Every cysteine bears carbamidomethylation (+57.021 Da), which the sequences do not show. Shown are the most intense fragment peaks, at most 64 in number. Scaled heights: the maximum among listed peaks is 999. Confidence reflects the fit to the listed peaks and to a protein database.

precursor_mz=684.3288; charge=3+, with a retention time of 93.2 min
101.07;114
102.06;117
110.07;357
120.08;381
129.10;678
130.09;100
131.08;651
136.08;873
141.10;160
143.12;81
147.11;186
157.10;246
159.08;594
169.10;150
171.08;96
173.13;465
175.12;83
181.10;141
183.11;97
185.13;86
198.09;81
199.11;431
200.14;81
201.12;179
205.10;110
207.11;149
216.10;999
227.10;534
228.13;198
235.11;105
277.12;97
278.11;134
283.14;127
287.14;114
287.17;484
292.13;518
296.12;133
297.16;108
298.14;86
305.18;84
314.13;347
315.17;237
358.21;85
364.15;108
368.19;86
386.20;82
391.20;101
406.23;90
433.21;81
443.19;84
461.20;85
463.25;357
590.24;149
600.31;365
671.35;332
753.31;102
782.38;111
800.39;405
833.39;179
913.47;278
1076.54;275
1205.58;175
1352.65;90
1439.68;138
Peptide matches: {"SAGVAPESFEYIEAHGTGTK": "near certain, 99%"}
Formula: C90H135N23O32
Monoisotopic mass: 2049.9643 Da
Precursor error: +0.1 ppm
Source protein: Fatty acid synthase (FASN, P49327)
Order not shown by the fragments: S1-A2, P6-E7, G18-T19
Marked peaks:
147.11 y1
305.18 y3
406.23 y4
463.25 y5
600.31 y6
671.35 y7
800.39 y8
913.47 y9
1076.54 y10
1205.58 y11
1352.65 y12
1439.68 y13
833.39 y15++
159.08 b2
216.10 b3
315.17 b4
386.20 b5
129.10 y1-H2O
130.09 y1-NH3
287.17 y3-H2O
782.38 y8-H2O
198.09 b3-H2O
297.16 b4-H2O
368.19 b5-H2O
131.08 a2
358.21 a5
141.10 internal AP-CO
157.10 internal GV
169.10 internal AP
199.11 internal PE-CO
207.11 internal SF-CO
227.10 internal PE
228.13 internal AGV
235.11 internal SF
277.12 internal FE
296.12 internal PES-H2O
298.14 internal APE
314.13 internal PES
364.15 internal ESF
461.20 internal PESF
590.24 internal PESFE
753.31 internal PESFEY
102.06 imm. E
110.07 imm. H
120.08 imm. F
136.08 imm. Y

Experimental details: Material from Homo sapiens was analysed. Sample details: material: breast tumour tissue (FFPE) spiked with super-SILAC mix. Which fragmentation method? HCD.